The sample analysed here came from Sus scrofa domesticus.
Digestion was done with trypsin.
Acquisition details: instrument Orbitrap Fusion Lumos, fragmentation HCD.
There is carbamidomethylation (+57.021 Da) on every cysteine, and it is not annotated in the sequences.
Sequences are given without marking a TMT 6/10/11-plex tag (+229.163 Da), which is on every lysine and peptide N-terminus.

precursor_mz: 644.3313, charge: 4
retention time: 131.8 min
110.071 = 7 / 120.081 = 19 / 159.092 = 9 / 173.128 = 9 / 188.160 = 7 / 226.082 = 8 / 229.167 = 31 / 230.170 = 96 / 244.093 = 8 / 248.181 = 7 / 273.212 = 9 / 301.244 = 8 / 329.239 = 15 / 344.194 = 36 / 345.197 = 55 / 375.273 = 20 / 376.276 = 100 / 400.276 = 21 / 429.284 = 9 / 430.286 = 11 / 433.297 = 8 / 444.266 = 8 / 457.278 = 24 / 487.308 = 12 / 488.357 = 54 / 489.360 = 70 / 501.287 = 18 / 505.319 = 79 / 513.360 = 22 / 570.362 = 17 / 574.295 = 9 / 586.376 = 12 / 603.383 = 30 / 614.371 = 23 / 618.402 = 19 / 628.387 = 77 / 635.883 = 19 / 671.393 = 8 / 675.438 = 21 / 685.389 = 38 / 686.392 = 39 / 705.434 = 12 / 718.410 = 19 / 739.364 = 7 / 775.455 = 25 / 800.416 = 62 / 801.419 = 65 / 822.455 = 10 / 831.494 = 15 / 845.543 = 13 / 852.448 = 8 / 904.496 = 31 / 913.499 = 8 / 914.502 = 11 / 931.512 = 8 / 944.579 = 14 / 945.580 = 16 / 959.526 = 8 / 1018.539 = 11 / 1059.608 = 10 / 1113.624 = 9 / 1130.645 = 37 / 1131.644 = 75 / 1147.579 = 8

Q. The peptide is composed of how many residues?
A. The peptide has 20 residues.

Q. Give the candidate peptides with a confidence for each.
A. VALDFENEM(ox)ATAASSSSLEK (confidence 0.99)

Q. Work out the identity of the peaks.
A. y1 (376.276); y2 (505.319); y3 (618.402); y4 (705.434); b1 (329.239); b2 (400.276); b3 (513.360); b4 (628.387); b5 (775.455); b6 (904.496); b7 (1018.539); b8 (1147.579); y2-H2O (487.308); a1 (301.244); immonium F (120.081); cleaved tag (230.170)

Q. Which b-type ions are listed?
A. b1, b2, b3, b4, b5, b6, b7 and b8.

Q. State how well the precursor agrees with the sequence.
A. m/z (calc) = 644.3307; error = +1.0 ppm.

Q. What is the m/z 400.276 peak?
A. At m/z 400.276: b2, corresponding to the first 2 residues (VA), charge 1+.

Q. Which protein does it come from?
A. Actin, alpha skeletal muscle (ACTA1, P68137), residues 221 to 240; it is shared, with other genes numbering 16.